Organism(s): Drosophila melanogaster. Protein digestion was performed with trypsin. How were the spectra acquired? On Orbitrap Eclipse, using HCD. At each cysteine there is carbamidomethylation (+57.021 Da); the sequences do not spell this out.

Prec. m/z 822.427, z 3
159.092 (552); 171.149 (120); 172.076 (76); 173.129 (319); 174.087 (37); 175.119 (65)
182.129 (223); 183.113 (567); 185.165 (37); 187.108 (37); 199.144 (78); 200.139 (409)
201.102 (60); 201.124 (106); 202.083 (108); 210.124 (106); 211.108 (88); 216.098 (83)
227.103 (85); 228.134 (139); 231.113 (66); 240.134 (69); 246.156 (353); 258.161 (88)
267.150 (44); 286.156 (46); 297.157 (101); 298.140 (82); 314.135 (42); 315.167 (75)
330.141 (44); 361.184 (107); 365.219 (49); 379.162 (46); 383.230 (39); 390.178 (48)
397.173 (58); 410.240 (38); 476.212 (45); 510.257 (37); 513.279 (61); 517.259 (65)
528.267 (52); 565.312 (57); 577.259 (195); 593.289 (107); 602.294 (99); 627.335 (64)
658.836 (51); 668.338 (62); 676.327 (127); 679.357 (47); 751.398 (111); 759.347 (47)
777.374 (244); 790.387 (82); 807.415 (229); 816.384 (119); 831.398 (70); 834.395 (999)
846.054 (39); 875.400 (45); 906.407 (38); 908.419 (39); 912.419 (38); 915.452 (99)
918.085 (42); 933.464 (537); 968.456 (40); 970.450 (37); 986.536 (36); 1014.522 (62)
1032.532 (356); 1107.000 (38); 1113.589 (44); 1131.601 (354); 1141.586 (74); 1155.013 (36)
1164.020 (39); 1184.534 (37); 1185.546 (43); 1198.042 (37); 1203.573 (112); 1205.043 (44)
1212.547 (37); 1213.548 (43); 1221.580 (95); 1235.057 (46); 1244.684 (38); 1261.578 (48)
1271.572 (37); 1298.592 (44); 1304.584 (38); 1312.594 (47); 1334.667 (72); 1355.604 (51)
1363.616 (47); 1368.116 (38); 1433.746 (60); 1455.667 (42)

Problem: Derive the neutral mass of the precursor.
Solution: From (m/z − 1.00728) × 3 we get 2464.259 Da.

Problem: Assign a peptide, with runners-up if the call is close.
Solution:
1. FFKAANQPESTIVVVGTVTDDAR (99%)

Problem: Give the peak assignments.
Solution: 834.395 [y8] | 183.113 [int. TV-18] | 933.464 [y9] | 200.139 [int. KA] | 1032.532 [y10] | 1131.601 [y11] | 246.156 [y2] | 173.129 [int. TV-28] | 777.374 [y7] | 807.415 [b7] | 577.259 [y5] | 676.327 [y6] | 171.149 [int. VV-28] | 816.384 [y8-18] | 1203.573 [b11-18] | 361.184 [y3] | 201.124 [int. TV] | 915.452 [y9-18] | 602.294 [b11-18(2+)] | 1221.580 [b11] | 227.103 [int. PE] | 790.387 [b7-17] | 199.144 [int. VV] | 1334.667 [b12] | 517.259 [b9(2+)] | 175.119 [y1] | 627.335 [int. PESTIV] | 1014.522 [y10-18] | 1433.746 [b13] | 565.312 [b5] | 528.267 [int. PESTI] | 658.836 [b12-18(2+)] | 679.357 [b6] | 476.212 [y4] | 1113.589 [y11-18] | 267.150 [a2] | 314.135 [int. PES] | 1244.684 [y12] | 986.536 [b19-18(2+)]